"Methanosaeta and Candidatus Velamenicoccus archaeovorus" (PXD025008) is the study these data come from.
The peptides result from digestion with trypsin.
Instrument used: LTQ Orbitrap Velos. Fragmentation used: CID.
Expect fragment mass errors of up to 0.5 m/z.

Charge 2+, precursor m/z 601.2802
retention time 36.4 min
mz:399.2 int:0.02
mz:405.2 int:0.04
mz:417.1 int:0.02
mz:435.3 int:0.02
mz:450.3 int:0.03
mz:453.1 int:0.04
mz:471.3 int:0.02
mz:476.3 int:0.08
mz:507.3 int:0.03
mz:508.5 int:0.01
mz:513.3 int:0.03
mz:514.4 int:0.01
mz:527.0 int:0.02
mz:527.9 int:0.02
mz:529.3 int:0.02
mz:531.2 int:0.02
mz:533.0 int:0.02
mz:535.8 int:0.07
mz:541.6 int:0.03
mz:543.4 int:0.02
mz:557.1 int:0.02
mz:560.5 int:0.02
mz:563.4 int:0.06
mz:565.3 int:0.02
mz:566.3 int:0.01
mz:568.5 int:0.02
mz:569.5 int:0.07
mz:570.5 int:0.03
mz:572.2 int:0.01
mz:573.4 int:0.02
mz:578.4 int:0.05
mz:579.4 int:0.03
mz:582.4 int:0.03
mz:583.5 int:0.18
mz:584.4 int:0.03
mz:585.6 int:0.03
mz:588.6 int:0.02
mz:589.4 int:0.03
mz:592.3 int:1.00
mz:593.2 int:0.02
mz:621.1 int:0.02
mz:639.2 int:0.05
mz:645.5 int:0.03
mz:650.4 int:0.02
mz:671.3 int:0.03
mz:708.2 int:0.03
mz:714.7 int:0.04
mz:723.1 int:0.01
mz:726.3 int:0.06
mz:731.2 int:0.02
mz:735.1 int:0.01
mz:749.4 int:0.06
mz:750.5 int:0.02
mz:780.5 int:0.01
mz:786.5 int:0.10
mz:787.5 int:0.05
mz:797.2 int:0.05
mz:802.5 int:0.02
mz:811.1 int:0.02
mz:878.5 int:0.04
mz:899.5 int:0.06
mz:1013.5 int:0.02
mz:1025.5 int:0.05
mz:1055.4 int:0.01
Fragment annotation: 453.1 = y4; 639.2 = y5; 726.3 = y6; 797.2 = y7; 405.2 = b3; 476.3 = b4; 563.4 = b5; 749.4 = b6; 878.5 = b7; 1025.5 = b8; 708.2 = y6-H2O; 592.3 = precursor-H2O++; 750.5 = b6 isotope
Proposed sequence: KYLASWEM(+15.99)GT
Confidence in the match: very strong
Close rivals: -
Mods: oxidation on M8
Molecular formula: C54H80N12O17S
Mass error: -2.2 ppm
Bond coverage: 6 of 9
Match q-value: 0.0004